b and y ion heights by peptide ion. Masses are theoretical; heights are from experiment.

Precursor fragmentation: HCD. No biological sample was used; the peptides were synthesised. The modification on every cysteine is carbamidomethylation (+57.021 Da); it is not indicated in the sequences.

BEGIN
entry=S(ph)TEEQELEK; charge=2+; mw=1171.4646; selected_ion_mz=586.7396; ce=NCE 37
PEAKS
(775.383,999) y(6); (147.113,819) y(1); (389.239,529) y(3); (276.155,500) y(2); (904.426,500) y(7); (646.341,400) y(5); (518.282,380) y(4); (1005.474,130) y(8)
(269.053,50) b(2)
END

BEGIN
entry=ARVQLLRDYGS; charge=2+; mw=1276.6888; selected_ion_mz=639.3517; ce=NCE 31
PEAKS
(476.788,999) b(8)(2+); (1050.558,260) y(9); (586.830,140) b(10)(2+); (823.431,110) y(7); (228.146,100) b(2); (419.275,100) b(7)(2+); (951.489,100) y(8); (327.214,90) b(3)
(710.347,80) y(6); (163.071,70) y(2); (558.320,70) b(9)(2+); (568.357,70) b(5); (681.441,70) b(6)
END

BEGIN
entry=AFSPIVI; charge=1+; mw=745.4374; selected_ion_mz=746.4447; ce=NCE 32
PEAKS
(441.307,999) y(4); (231.170,470) y(2); (516.282,470) b(5); (306.145,270) b(3); (219.113,250) b(2); (403.198,250) b(4); (615.350,230) b(6); (528.339,170) y(5)
END

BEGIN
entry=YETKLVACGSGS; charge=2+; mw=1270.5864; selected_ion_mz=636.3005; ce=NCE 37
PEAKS
(163.071,999) y(2); (293.113,823) b(2); (106.050,675) y(1); (635.340,648) b(5); (979.488,351) y(10); (734.408,324) b(6); (394.161,230) b(3); (467.155,230) y(5)
(538.193,189) y(6); (805.445,189) b(7); (522.256,162) b(4); (250.103,135) y(3)
END

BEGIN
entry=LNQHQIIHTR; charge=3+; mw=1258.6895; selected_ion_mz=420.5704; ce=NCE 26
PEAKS
(573.810,999) y(9)(2+); (413.226,509) y(3); (452.759,490) y(7)(2+); (526.310,290) y(4); (767.452,190) y(6); (516.789,160) y(8)(2+); (639.394,160) y(5); (228.134,140) b(2)
(734.394,140) b(6); (621.310,130) b(5); (276.167,120) y(2); (207.116,70) y(3)(2+); (904.511,70) y(7); (175.119,60) y(1); (263.658,60) y(4)(2+); (311.159,50) b(5)(2+)
(384.230,50) y(6)(2+); (320.200,30) y(5)(2+); (492.772,30) b(8)(2+); (493.252,30) b(4); (847.478,30) b(7); (356.193,10) b(3); (367.701,10) b(6)(2+)
END

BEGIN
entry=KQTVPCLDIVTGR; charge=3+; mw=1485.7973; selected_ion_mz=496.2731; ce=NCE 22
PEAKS
(432.257,999) y(4); (660.367,859) y(6); (457.277,669) b(4); (333.188,509) y(3); (545.341,470) y(5); (515.771,430) y(9)(2+); (942.471,430) b(8); (714.360,390) b(6)
(773.452,190) y(7); (471.739,150) b(8)(2+); (528.281,140) b(9)(2+); (357.684,130) b(6)(2+); (273.174,110) y(5)(2+); (827.444,110) b(7); (232.140,80) y(2); (414.226,80) b(7)(2+)
(1055.555,80) b(9); (554.330,70) b(5); (387.229,60) y(7)(2+); (216.632,30) y(4)(2+); (277.668,30) b(5)(2+); (330.687,30) y(6)(2+); (577.816,30) b(10)(2+); (257.161,20) b(2)
(628.339,20) b(11)(2+); (933.482,20) y(8)
END

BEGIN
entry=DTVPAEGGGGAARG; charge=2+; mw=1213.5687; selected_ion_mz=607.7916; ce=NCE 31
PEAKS
(450.220,999) y(11)(2+); (899.433,669) y(11); (499.754,599) y(12)(2+); (602.300,200) y(8); (217.082,180) b(2); (731.343,170) y(9); (802.380,110) y(10); (545.279,40) y(7)
(670.304,30) b(7); (316.150,20) b(3); (488.258,20) y(6); (570.276,20) b(13)(2+); (431.236,10) y(5)
END

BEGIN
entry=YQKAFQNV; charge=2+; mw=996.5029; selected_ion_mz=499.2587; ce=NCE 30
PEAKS
(706.388,999) y(6); (292.129,719) b(2); (232.129,420) y(2); (491.261,410) b(4); (766.388,390) b(6); (638.330,240) b(5); (118.086,210) y(1); (834.447,200) y(7)
(880.431,140) b(7); (383.698,130) b(6)(2+); (420.224,100) b(3); (507.256,80) y(4)
END

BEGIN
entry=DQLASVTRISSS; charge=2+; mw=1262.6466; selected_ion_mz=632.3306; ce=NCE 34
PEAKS
(244.093,999) b(2); (907.484,390) y(9); (836.447,370) y(8); (357.177,270) b(3); (1020.568,180) y(10); (650.347,150) y(6); (749.415,100) y(7); (106.050,60) y(1)
(193.082,60) y(2); (428.214,40) b(4); (549.299,40) y(5); (871.463,40) b(8); (984.547,20) b(9); (1071.579,20) b(10); (280.114,10) y(3); (436.235,10) b(8)(2+)
(614.314,10) b(6)
END

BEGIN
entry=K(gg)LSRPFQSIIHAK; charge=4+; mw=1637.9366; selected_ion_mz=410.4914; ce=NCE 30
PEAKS
(468.293,999) y(4); (355.209,819) y(3); (642.365,579) y(11)(2+); (698.907,470) y(12)(2+); (668.409,440) y(6); (218.150,400) y(2); (642.875,360) b(10)(2+); (581.377,210) y(5)
(486.275,190) b(7)(2+); (520.798,190) y(9)(2+); (147.113,160) y(1); (529.791,150) b(8)(2+); (178.108,120) y(3)(2+); (234.650,110) y(4)(2+); (428.579,110) y(11)(3+); (422.245,100) b(6)(2+)
(466.273,100) y(12)(3+); (472.272,80) y(8)(2+); (599.362,80) b(4); (428.919,60) b(10)(3+); (598.849,60) y(10)(2+); (1040.589,60) y(9); (291.192,50) y(5)(2+); (334.708,50) y(6)(2+)
(348.711,40) b(5)(2+); (398.737,40) y(7)(2+); (498.284,40) b(12)(3+); (843.484,40) b(6); (300.185,30) b(4)(2+); (796.468,30) y(7); (1058.574,20) b(8)
END